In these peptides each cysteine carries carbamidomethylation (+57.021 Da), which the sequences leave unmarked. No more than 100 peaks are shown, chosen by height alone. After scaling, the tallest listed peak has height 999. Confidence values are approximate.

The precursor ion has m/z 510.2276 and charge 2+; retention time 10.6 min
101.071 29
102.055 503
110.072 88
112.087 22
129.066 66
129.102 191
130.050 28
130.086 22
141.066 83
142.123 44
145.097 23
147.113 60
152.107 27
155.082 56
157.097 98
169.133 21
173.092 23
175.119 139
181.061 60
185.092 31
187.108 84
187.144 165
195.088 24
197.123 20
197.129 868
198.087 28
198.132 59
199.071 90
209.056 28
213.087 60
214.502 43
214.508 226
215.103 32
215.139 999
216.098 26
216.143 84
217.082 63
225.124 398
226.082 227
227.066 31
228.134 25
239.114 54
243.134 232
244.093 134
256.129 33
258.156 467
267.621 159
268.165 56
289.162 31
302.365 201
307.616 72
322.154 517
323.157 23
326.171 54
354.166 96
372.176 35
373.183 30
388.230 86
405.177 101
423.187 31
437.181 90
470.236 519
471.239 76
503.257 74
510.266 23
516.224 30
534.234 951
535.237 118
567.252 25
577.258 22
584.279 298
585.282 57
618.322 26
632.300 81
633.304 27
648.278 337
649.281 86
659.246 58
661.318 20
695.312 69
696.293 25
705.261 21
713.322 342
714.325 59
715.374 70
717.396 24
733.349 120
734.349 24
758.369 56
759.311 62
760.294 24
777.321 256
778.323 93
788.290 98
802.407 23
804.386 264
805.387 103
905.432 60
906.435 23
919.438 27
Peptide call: ELENPDM[+15.9949]R
How sure: confident
Lower-ranked matches: nothing close
Formula: C40H66N12O17S
Calculated mass: 1018.4390 Da
Matched intensity: 61%
Backbone bonds with an ion: 6 of 7
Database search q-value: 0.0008
Source protein: Adenosine monophosphate-protein hydrolase SidD (sidD, Q5ZSQ2)
Stretches of unproven order: E1-L2
Peak annotations: y1 at 175.119, y2 at 322.154, y3 at 437.181, y4 at 534.234, y4++ at 267.621, y5 at 648.278, y6 at 777.321, b2 at 243.134, b3 at 372.176, y2-CH4SO at 258.156, y3-CH4SO at 373.183, y4-CH4SO at 470.236, y4-H2O at 516.224, y5-CH4SO at 584.279, y6-CH4SO at 713.322, y6-H2O at 759.311, y6-NH3 at 760.294, b2-H2O at 225.124, b3-H2O at 354.166, a1 at 102.055, a2 at 215.139, int(PD-CO) at 185.092, int(PD) at 213.087, int(EN-CO) at 216.098, int(EN-H2O) at 226.082, int(EN) at 244.093, imm. R-NH3 at 112.087, a2 M+1 at 216.143, y2 M+1 at 323.157, y4-CH4SO M+1 at 471.239, y4 M+1 at 535.237, y5-CH4SO M+1 at 585.282, y5 M+1 at 649.281, y6-CH4SO M+1 at 714.325, y6 M+1 at 778.323

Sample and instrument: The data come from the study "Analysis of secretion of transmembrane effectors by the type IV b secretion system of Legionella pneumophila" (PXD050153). The sample was obtained from Legionella pneumophila. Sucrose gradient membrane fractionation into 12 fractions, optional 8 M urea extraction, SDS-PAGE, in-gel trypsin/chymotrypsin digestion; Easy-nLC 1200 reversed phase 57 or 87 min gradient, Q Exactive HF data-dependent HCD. Peptides were produced with trypsin as the protease. The fragments were produced by HCD.